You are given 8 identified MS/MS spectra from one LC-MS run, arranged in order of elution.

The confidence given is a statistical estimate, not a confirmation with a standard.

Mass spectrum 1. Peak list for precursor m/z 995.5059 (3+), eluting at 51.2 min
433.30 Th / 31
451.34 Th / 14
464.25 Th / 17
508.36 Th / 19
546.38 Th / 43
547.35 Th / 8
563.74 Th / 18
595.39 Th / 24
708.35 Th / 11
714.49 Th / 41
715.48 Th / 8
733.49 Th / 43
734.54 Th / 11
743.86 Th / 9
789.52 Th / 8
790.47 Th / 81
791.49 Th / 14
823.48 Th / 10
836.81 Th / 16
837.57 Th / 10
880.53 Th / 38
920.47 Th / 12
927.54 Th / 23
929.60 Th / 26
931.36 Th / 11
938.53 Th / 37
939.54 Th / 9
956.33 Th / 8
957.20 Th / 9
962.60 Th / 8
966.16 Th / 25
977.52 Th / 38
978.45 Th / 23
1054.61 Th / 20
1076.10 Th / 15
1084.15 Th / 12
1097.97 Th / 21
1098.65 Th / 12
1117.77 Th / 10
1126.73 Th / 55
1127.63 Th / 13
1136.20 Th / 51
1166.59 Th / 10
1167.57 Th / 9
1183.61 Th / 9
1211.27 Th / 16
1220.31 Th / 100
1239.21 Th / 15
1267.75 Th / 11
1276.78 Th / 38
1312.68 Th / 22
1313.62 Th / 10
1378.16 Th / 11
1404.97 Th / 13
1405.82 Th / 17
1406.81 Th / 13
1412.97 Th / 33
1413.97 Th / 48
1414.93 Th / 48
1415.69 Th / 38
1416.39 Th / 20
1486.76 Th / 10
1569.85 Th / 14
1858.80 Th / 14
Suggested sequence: [TMTpro]-QLPAPQDEEWASSDAQHGPQGK[TMTpro] [0.99]
PTMs: a TMTpro tag on the N-terminus and a TMTpro tag on K22
Elemental formula: C117[13C]14H200N32[15N]4O43
Neutral mass: 2983.496 Da
Marked peaks: y1 (451.34); y2 (508.36); y4 (733.49); y5 (790.47); y6 (927.54); y6++ (464.25); y11++ (708.35); y12 (1486.76); y12++ (743.86); y13++ (836.81); y15++ (966.16); y18++ (1136.20); y20++ (1220.31); y21++ (1276.78); b1 (433.30); b2 (546.38); b4 (714.49); b7 (1054.61); b8 (1183.61); b9 (1312.68); b11 (1569.85); b14 (1858.80); b17++ (1097.97); b20++ (1239.21); y20-H2O++ (1211.27); b15-H2O++ (956.33); b18-H2O++ (1117.77); y8 or b18++ (1126.73); b21++ or y21-H2O++ (1267.75); b2 isotope (547.35); y4 isotope (734.54); y5 isotope (791.49); b9 isotope (1313.62)

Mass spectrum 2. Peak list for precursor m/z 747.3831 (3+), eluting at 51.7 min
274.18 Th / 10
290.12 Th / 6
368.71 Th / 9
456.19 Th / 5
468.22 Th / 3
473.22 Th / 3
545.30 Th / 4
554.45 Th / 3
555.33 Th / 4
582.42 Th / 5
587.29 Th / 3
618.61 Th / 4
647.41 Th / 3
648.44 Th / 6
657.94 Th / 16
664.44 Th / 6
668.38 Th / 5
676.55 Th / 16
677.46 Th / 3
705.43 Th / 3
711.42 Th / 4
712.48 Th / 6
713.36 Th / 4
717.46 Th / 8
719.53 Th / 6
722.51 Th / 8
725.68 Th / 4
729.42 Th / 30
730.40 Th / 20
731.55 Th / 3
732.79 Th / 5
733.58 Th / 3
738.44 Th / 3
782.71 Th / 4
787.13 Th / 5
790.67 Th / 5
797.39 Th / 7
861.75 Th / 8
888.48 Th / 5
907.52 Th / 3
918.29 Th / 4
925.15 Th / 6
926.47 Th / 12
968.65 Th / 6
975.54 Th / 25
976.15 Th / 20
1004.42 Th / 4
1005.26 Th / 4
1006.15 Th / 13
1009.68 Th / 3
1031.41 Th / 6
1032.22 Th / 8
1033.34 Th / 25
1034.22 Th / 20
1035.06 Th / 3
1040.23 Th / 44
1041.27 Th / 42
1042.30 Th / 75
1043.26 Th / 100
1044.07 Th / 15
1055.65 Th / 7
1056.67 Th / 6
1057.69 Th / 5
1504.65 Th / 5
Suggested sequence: [TMTpro]-SFEEEFGTASDK[TMTpro]ER [0.90]
PTMs: a TMTpro tag on the N-terminus and a TMTpro tag on K12
Elemental formula: C85[13C]14H152N20[15N]4O34
Neutral mass: 2239.127 Da
Marked peaks: y3++ (368.71); y6 (1009.68); y9++ (657.94); y10++ (722.51); y11++ (787.13); y13++ (925.15); b3 (668.38); b4 (797.39); b5 (926.47); b11 (1504.65); b13++ (1033.34); y3-NH3 (719.53)

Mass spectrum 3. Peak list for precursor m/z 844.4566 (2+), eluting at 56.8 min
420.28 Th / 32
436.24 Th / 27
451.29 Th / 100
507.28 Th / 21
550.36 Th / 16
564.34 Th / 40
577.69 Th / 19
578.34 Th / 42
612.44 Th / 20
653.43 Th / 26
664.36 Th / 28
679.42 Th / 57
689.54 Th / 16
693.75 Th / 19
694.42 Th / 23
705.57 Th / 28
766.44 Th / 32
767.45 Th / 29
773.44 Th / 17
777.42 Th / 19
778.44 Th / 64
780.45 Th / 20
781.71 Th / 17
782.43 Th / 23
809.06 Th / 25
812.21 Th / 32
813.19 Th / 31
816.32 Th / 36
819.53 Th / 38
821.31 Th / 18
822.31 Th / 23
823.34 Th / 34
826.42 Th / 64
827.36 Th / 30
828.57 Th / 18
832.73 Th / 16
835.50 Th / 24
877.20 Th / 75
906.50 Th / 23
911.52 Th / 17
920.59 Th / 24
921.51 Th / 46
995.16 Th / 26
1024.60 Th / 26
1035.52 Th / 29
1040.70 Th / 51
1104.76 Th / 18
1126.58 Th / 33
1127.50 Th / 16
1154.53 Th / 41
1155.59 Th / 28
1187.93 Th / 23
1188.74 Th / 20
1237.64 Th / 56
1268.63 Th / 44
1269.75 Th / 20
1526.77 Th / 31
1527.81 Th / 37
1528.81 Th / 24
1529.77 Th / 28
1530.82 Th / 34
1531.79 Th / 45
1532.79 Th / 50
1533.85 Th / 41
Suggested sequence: [TMTpro]-DLMLEESDK[TMTpro] [0.99]
PTMs: a TMTpro tag on the N-terminus and a TMTpro tag on K9
Elemental formula: C60[13C]14H124N12[15N]4O25S
Neutral mass: 1686.899 Da
Marked peaks: y1 (451.29); y3 (653.43); y4 (782.43); y5 (911.52); y6 (1024.60); y7++ (578.34); y8 (1268.63); b1 (420.28); b3 (664.36); b4 (777.42); b5 (906.50); b6 (1035.52); b8 (1237.64); p-H2O++ (835.50); y8 isotope (1269.75)

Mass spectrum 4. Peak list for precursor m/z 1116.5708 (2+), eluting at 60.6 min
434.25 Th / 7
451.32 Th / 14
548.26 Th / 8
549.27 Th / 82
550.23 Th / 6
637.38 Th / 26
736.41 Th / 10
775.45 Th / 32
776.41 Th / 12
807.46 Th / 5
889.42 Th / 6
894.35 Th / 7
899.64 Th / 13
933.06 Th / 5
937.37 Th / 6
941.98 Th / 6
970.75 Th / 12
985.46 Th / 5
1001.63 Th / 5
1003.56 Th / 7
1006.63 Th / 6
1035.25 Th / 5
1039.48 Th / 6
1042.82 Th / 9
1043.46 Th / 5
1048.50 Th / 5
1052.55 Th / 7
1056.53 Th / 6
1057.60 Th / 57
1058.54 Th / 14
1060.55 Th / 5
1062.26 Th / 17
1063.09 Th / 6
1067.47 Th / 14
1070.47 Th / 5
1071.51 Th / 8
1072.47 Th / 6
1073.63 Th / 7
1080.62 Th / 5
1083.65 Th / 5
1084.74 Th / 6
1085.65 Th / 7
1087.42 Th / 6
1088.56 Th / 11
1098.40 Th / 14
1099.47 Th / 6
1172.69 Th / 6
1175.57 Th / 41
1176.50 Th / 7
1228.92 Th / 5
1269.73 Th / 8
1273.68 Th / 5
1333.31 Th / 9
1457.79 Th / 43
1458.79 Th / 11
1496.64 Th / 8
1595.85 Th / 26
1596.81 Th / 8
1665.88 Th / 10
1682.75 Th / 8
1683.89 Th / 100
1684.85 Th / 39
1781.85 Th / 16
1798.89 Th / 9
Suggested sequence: [TMTpro]-EDPEPSTDGTYVWK[TMTpro] [0.99]
PTMs: a TMTpro tag on the N-terminus and a TMTpro tag on K14
Elemental formula: C88[13C]14H152N18[15N]4O33
Neutral mass: 2231.127 Da
Marked peaks: y1 (451.32); y2 (637.38); y3 (736.41); y4 (899.64); y6 (1057.60); y7 (1172.69); y8 (1273.68); y10 (1457.79); y12 (1683.89); y13 (1798.89); b1 (434.25); b2 (549.27); b4 (775.45); b7 (1060.55); b8 (1175.57); b11 (1496.64); b12 (1595.85); b13 (1781.85); y12-H2O (1665.88); b7-NH3 (1043.46); b2 isotope (550.23); b4 isotope (776.41); y6 isotope (1058.54); b8 isotope (1176.50); y10 isotope (1458.79); b12 isotope (1596.81); y12 isotope (1684.85)

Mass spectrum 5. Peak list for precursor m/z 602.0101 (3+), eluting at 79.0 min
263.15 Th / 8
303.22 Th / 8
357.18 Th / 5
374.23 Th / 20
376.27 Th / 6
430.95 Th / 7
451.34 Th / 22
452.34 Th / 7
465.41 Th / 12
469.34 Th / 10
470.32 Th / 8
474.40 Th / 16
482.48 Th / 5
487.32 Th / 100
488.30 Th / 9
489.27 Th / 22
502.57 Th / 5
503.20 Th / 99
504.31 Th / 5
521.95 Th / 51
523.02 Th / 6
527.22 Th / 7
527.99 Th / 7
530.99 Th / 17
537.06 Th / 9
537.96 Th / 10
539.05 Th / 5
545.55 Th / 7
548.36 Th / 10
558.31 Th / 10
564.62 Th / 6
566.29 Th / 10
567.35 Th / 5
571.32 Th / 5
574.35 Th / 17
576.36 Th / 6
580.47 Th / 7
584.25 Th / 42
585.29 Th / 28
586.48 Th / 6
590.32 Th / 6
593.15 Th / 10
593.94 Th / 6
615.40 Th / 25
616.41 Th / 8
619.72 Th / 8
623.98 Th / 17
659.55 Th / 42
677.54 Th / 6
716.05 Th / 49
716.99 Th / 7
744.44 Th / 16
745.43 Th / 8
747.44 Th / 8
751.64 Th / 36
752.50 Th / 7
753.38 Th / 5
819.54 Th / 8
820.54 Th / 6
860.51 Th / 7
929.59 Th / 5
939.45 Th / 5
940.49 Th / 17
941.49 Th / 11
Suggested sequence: [TMTpro]-EAEILSLEGAIAQR [0.99]
PTMs: a TMTpro tag on the N-terminus
Elemental formula: C72[13C]7H135N19[15N]2O26
Neutral mass: 1803.008 Da
Marked peaks: y2 (303.22); y3 (374.23); y4 (487.32); y5 (558.31); y6 (615.40); y7 (744.44); b4 (747.44); b5 (860.51); b6++ (474.40); b7++ (530.99); b9++ (623.98); b10++ (659.55); b11++ (716.05); b12++ (751.64); y3-NH3 (357.18); y4-H2O (469.34); b6-H2O (929.59); b7-H2O++ (521.95); y4 isotope (488.30); y7 isotope (745.43)

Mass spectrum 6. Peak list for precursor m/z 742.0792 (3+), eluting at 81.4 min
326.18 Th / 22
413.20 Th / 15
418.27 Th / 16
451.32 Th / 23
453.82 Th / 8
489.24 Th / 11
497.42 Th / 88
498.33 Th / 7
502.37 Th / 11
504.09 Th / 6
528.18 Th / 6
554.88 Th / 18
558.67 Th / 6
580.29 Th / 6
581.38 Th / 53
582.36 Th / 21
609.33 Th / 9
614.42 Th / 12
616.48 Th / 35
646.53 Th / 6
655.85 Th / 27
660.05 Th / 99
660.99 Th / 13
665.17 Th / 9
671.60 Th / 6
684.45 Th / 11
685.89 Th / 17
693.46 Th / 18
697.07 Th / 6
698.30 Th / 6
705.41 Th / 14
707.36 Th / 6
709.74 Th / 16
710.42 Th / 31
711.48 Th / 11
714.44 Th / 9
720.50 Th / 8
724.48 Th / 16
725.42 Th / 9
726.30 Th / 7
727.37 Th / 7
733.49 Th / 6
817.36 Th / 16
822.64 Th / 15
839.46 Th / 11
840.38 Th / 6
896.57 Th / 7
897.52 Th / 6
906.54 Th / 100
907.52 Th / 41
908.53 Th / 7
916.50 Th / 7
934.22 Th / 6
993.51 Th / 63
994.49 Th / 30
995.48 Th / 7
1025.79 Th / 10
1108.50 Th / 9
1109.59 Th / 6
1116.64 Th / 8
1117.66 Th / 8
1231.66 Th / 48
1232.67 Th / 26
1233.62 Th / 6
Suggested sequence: [TMTpro]-LPVEYPLDPGEEPPIVR [0.99]
PTMs: a TMTpro tag on the N-terminus
Elemental formula: C97[13C]7H163N21[15N]2O30
Neutral mass: 2223.216 Da
Marked peaks: y5 (581.38); y6 (710.42); y7 (839.46); y8 (896.57); y9 (993.51); y9++ (497.42); y10 (1108.50); y10++ (554.88); y12++ (660.05); b1 (418.27); b3 (614.42); b5 (906.54); b5++ (453.82); b6++ (502.37); b7 (1116.64); b8 (1231.66); b8++ (616.48); b9++ (665.17); b12++ (822.64); b16++ (1025.79); b9-H2O++ (655.85); b10-H2O++ (684.45); b10++ or y6-NH3 (693.46); y5 isotope (582.36); y6 isotope (711.48); y7 isotope (840.38); b5 isotope (907.52); y9 isotope (994.49); y10 isotope (1109.59); b8 isotope (1232.67)

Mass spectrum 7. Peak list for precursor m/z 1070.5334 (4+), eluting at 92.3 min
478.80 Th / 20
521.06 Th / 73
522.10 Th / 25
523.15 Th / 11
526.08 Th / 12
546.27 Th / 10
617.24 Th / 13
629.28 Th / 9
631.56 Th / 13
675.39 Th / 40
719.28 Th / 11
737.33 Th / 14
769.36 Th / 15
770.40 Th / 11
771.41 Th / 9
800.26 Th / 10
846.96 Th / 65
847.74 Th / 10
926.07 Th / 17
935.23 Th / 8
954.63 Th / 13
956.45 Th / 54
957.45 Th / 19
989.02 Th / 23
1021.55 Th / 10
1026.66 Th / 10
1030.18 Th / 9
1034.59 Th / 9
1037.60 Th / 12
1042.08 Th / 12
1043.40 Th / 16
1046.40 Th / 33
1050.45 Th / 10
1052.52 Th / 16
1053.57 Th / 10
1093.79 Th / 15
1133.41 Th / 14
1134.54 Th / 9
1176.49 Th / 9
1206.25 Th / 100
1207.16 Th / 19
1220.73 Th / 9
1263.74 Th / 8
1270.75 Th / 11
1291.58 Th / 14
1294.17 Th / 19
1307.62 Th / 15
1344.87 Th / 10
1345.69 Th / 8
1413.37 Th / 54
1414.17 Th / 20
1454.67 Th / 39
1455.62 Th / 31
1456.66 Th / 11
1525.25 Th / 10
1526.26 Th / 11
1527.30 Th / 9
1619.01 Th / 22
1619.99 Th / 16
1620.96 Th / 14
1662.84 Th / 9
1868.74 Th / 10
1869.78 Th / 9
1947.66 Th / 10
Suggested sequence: [TMTpro]-GLAEPGSFLDYPSTEPQPGPELPPGDGALEPETPM[Oxidation]LPR [0.90]
PTMs: a TMTpro tag on the N-terminus and oxidation on M35
Elemental formula: C185[13C]7H293N43[15N]2O63S
Neutral mass: 4278.104 Da
Marked peaks: y5 (629.28); y8 (956.45); y8++ (478.80); y16++ (846.96); y21++ (1093.79); y23++ (1206.25); y24++ (1270.75); y27++ (1413.37); b3 (546.27); b4 (675.39); b9 (1176.49); b10 (1291.58); b11 (1454.67); b15 (1868.74); b22++ (1294.17); a10 (1263.74); y8 isotope (957.45); b11 isotope (1455.62); b15 isotope (1869.78)

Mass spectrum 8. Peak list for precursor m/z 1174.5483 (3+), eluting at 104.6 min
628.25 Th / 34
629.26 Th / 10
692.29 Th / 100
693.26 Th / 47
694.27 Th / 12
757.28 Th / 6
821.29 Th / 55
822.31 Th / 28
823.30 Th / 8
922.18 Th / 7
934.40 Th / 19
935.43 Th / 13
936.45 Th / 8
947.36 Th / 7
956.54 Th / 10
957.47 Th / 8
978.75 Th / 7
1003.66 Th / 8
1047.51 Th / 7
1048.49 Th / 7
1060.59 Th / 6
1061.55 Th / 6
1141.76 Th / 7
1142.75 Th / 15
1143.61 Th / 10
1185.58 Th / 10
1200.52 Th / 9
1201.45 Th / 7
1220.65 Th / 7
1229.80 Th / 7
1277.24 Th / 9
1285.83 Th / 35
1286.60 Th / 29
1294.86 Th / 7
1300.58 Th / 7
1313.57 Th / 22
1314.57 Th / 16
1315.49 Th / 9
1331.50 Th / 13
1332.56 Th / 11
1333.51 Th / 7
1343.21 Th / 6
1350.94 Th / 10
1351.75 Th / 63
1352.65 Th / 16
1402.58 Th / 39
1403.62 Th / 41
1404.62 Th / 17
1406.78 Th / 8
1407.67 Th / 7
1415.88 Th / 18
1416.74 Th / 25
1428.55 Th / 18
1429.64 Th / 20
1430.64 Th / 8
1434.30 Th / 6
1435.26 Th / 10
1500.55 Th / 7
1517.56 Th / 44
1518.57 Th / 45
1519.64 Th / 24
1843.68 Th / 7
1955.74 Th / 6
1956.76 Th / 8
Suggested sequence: [TMTpro]-TQQFFDEMADPDLLEESSSLLEPSEM[Oxidation]GR [0.90]
PTMs: a TMTpro tag on the N-terminus and oxidation on M26
Elemental formula: C144[13C]7H234N34[15N]2O56S2
Neutral mass: 3520.623 Da
Marked peaks: y6 (692.29); y7 (821.29); y8 (934.40); y9 (1047.51); y19++ (1060.59); b5 (956.54); b7 (1200.52); b8 (1331.50); b9 (1402.58); b10 (1517.56); b14 (1955.74); b21++ (1350.94); b22++ (1415.88); b8-H2O (1313.57); b10-NH3 (1500.55); b18-H2O++ (1185.58); b20-H2O++ (1285.83); b22-H2O++ (1406.78); y6 isotope (693.26); y7 isotope (822.31); y8 isotope (935.43); b5 isotope (957.47); b7 isotope (1201.45); b8 isotope (1332.56); b9 isotope (1403.62); b10 isotope (1518.57); b14 isotope (1956.76)

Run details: Species sampled: Homo sapiens. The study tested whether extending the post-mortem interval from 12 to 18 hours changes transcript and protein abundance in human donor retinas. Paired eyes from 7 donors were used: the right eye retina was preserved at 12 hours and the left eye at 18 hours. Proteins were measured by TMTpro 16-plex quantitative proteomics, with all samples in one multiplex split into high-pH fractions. Proteins were digested with trypsin. Measured on Orbitrap Eclipse (CID). Fragment masses are of low resolution, good to about 0.5 m/z.